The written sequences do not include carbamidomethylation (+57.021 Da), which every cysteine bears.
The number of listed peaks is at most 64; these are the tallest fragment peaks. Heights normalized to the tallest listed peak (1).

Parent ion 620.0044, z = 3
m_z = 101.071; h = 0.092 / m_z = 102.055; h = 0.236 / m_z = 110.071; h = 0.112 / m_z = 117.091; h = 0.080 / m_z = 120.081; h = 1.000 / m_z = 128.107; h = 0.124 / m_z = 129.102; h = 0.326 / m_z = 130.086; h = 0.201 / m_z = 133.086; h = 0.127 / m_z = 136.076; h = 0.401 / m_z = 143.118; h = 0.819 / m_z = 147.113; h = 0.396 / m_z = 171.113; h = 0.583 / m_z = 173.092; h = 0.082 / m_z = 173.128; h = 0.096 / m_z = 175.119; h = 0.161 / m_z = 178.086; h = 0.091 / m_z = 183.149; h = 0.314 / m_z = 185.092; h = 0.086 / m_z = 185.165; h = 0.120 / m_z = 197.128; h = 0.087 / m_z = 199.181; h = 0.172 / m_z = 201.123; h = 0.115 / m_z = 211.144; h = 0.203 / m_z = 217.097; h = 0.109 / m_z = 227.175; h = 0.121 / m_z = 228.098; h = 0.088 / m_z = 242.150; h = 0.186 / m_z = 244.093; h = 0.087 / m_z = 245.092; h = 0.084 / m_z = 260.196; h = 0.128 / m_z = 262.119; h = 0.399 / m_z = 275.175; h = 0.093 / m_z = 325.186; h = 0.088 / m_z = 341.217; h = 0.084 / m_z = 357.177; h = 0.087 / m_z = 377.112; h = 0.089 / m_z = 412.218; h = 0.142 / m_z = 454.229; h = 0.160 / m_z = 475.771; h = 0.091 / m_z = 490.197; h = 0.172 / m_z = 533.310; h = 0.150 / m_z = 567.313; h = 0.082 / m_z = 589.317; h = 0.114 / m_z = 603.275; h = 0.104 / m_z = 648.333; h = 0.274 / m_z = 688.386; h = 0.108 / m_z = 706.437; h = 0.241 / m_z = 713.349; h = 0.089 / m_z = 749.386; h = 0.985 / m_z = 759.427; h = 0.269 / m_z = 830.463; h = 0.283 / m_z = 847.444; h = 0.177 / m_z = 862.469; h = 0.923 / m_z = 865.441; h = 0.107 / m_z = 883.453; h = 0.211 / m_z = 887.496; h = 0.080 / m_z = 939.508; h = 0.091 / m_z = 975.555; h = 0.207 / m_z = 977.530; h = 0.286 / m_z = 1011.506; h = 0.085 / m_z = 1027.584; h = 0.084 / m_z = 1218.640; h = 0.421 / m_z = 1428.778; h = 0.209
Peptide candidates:
* AVATSPIGGEILTDCLIK [very strong]
Calculated mass: 1856.9918 Da | Precursor error: -0.2 ppm | Intensity explained: 60% | Bond coverage: 11 of 17
Assignments: 102.055 immonium E, 129.102 y1-H2O, 130.086 y1-NH3, 143.118 a2, 147.113 y1, 171.113 b2, 173.092 internal AT, 183.149 internal PI-CO, 185.092 internal SP, 199.181 internal IL-CO, 211.144 internal PI, 227.175 internal IL, 242.150 b3, 244.093 internal GGE, 260.196 y2, 325.186 b4-H2O, 357.177 internal ATSP, 377.112 internal TDC, 412.218 b5-H2O, 454.229 internal PIGGE, 490.197 internal LTDC, 533.310 y4, 567.313 internal PIGGEI, 648.333 y5, 749.386 y6, 862.469 y7, 865.441 b10-H2O, 883.453 b10, 975.555 y8, 1218.640 y11, 1428.778 y13

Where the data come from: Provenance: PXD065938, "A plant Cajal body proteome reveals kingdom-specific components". The specimen is from Nicotiana benthamiana. Sample details: material: leaf nuclear fractions and isolated Cajal bodies; extract: fluorescence-activated sorted nuclei and particles, crosslink reversed; method: label-free, Orbitrap Exploris 480, top20 HCD; pooled peak list. Enzymatic digestion was performed using trypsin. Peaks come from MaxQuant's processed lists, in which most multiply charged fragments are given as 1+.